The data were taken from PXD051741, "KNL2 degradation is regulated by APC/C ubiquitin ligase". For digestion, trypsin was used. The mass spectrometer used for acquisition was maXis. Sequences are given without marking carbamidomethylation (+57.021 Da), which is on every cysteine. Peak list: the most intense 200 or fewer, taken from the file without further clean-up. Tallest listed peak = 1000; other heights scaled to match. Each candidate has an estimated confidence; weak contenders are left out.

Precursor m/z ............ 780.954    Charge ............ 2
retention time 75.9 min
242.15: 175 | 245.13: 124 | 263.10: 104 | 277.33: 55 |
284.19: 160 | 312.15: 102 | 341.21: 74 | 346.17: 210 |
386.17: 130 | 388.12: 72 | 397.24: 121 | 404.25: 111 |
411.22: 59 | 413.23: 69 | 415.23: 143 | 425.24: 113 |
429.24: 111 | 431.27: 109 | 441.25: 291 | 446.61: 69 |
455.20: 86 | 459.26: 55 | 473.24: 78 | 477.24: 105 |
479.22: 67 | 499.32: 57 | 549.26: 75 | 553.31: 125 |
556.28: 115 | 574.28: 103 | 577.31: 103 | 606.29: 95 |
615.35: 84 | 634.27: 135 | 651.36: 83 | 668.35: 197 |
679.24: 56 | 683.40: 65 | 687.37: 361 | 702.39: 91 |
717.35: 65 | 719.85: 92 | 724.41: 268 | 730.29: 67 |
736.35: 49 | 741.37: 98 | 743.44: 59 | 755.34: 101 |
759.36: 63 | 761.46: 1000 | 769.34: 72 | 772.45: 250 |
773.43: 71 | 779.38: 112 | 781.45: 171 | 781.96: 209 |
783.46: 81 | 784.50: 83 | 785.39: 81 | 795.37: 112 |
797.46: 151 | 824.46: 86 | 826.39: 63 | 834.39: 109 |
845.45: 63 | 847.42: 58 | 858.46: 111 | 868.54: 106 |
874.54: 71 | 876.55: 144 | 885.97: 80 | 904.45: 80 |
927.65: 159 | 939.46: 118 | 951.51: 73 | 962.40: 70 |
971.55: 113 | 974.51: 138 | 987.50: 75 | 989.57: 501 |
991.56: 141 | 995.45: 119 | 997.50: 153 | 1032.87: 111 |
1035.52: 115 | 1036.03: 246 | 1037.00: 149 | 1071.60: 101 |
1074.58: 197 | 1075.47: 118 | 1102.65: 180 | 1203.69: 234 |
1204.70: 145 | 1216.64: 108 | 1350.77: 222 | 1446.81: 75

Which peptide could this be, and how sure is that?
#1 LPFTIDIPFISGIK	confident, 99%

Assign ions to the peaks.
[(346.17, "int. PFT"), (404.25, "y4"), (431.27, "a4"), (441.25, "b4-H2O"), (459.26, "b4"), (473.24, "int. DIPF"), (477.24, "int. FTID"), (499.32, "y5-H2O"), (574.28, "int. PFTID"), (615.35, "int. PFISGI"), (687.37, "b6"), (724.41, "y13^2"), (743.44, "y7-H2O"), (761.46, "y7"), (772.45, "precursor-NH3^2"), (874.54, "y8"), (971.55, "y9-H2O"), (989.57, "y9"), (1102.65, "y10"), (1203.69, "y11"), (1204.70, "y11+i"), (1350.77, "y12")]